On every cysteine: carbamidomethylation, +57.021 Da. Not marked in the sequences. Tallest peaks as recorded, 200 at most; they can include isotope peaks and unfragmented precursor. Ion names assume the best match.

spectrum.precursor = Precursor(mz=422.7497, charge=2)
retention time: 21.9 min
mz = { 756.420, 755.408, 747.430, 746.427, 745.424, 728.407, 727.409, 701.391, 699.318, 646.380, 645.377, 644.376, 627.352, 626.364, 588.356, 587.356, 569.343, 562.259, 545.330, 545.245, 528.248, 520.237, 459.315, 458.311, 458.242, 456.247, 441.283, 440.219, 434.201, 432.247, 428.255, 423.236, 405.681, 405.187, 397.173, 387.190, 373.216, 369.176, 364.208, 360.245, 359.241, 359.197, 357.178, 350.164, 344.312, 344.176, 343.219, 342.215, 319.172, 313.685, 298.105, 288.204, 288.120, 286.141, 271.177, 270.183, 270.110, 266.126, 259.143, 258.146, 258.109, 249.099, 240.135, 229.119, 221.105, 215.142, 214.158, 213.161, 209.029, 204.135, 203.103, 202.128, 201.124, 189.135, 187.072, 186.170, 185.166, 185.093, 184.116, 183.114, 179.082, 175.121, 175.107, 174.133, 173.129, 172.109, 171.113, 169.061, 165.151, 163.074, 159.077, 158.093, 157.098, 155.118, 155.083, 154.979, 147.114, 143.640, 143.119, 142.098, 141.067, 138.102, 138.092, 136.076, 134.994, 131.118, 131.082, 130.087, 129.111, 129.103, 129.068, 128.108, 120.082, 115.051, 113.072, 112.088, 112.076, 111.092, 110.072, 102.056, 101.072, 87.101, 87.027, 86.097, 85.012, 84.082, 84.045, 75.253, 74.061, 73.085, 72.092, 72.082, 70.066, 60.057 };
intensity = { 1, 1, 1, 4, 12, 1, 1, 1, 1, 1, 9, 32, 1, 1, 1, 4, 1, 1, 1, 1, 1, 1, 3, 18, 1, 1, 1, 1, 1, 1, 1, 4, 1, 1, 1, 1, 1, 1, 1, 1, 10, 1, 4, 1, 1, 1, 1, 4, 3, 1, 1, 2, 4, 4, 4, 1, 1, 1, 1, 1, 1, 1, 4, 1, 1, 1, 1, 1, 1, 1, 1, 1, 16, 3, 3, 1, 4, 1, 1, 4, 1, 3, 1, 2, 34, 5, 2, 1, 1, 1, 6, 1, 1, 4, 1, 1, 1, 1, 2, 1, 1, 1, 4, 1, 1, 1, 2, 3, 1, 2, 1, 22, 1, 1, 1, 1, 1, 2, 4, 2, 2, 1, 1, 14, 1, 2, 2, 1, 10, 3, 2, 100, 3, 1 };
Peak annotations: 72.082 (imm. V), 173.129 (a2), 644.376 (y6), 458.311 (y4), 201.124 (b2), 745.424 (y7), 359.241 (y3), 74.061 (imm. T), 645.377 (y6+i), 159.077 (int TG), 172.109 (y1-NH3), 288.120 (int TGE), 183.114 (b2-H2O), 271.177 (y2-NH3), 286.141 (int GEV), 357.178 (int GEVA), 587.356 (y5), 240.135 (b3-H2O), 342.215 (y3-NH3), 746.427 (y7+i), 459.315 (y4+i), 187.072 (int GE), 73.085 (imm. V+i), 189.135 (y1), 84.045 (imm. E-H2O), 174.133 (a2+i), 102.056 (imm. E), 131.082 (int TG-CO), 288.204 (y2), 171.113 (int VA), 143.119 (int VA-CO), 229.119 (int EV), 360.245 (y3+i), 141.067 (int TG-H2O), 588.356 (y5+i), 646.380 (y6+2i), 202.128 (b2+i), 441.283 (y4-NH3), 270.110 (int TGE-H2O), 387.190 (b4), 627.352 (y6-NH3), 359.197 (a4), 626.364 (y6-H2O), 258.146 (b3), 569.343 (y5-H2O), 364.208 (y7-H2O(2+)), 343.219 (y3-NH3+i), 169.061 (int GE-H2O), 727.409 (y7-H2O), 270.183 (int VAV), 313.685 (y6-H2O(2+)), 369.176 (b4-H2O), 747.430 (y7+2i), 373.216 (y7(2+)), 184.116 (b2-H2O+i)
Likeliest peptide: VTGEVAVR(me)
Estimated confidence: very likely, 90%
Mass error: +4.1 ppm | Intensity explained: 74% | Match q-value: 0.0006 | Observed mass: 843.485 Da

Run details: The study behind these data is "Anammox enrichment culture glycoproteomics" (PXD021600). Species in the dataset: Candidatus Kuenenia stuttgartensis and Candidatus Brocadia sapporoensis. Recorded for this sample: material: enrichment culture biomass. The proteins were cleaved with trypsin. Instrument: Q Exactive, HCD.